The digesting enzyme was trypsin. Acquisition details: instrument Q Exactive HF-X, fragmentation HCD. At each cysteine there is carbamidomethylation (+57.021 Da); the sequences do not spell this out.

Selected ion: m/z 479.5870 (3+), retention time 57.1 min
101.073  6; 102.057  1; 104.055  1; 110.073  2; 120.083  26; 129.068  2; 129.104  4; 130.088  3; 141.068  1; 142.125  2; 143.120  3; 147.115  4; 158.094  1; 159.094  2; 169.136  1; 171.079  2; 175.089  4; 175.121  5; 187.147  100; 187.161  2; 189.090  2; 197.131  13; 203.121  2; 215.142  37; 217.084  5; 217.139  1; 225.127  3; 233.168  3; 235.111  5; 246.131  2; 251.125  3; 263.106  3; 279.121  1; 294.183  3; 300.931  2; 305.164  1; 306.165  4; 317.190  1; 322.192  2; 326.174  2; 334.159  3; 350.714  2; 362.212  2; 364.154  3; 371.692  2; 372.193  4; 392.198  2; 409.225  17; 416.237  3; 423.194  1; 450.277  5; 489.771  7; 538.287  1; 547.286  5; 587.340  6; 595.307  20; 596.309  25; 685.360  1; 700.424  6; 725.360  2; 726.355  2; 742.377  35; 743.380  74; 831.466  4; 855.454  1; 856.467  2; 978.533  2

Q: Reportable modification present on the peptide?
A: No, none.

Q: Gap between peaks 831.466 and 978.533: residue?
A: Subtraction gives 147.067, which matches the residue mass of phenylalanine (F) (147.068).

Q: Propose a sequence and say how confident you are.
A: ELTDFMLHGVFK - 99%

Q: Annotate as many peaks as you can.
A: 215.14 a2, 120.08 imm. F, 197.13 y3^2+, 489.77 y8^2+, 700.42 y6, 587.34 y5, 450.28 y4, 547.29 y9^2+, 147.12 y1, 831.47 y7, 129.10 y1-18, 416.24 y7^2+, 294.18 y2, 225.13 b2-18, 364.15 int(TDF), 130.09 y1-17, 110.07 imm. H, 326.17 b3-18, 978.53 y8, 350.71 y6^2+, 104.06 imm. M, 102.06 a1

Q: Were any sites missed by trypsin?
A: Zero missed sites.

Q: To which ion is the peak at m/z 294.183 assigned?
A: The ion y2 gives the peak at m/z 294.183; it corresponds to the last 2 residues (FK), charge 1+.

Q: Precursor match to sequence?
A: Compared with the calculated m/z (479.5796), the error amounts to +15.4 ppm.

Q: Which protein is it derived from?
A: TetR/AcrR family transcriptional regulator (RAK27_12820, A0AAW9K5Q6, Carnobacterium maltaromaticum), residues 187 to 198.